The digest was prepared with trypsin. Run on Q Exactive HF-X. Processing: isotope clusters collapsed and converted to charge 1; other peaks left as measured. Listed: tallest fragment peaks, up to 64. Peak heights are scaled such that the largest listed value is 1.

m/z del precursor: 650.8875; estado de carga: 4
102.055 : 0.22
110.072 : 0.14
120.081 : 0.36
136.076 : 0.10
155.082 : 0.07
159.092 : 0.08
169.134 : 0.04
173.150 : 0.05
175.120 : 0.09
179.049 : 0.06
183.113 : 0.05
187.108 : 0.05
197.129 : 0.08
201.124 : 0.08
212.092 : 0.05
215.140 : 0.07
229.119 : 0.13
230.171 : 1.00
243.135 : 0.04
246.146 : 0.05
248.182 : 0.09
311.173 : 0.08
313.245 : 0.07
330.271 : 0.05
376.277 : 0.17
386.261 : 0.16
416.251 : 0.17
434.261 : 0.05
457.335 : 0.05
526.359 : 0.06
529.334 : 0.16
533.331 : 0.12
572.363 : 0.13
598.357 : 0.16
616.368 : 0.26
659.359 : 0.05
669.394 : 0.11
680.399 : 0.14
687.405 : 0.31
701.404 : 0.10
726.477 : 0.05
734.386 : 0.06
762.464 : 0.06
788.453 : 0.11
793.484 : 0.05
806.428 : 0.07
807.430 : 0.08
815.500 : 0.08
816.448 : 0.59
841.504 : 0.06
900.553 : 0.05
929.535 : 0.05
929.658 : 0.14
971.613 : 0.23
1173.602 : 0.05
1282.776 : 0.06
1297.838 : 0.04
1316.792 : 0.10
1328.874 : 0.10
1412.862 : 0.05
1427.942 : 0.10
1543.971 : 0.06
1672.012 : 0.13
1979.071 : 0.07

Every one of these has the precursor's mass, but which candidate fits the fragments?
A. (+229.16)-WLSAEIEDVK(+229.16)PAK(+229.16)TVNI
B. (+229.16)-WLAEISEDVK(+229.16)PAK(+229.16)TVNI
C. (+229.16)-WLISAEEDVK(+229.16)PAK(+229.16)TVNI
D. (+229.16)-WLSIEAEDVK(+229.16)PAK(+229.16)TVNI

Selected: A, (+229.16)-WLSAEIEDVK(+229.16)PAK(+229.16)TVNI.

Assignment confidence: very strong
Interpreted peaks: Imm-E 102.055, Imm-W 159.092, y2-17 229.119, cleaved tag 230.171, y2 246.146, b1 416.251, int K(+229.16)PA 526.359, b2 529.334, int DVK(+229.16) 572.363, b3-18 598.357, b3 616.368, b4-18 669.394, b4 687.405, int EDVK(+229.16) 701.404, int PAK(+229.16)TV 726.477, a5 788.453, b5 816.448, b6 929.535, y7 971.613, b8 1173.602, y8 1328.874, y9 1427.942, y11 1672.012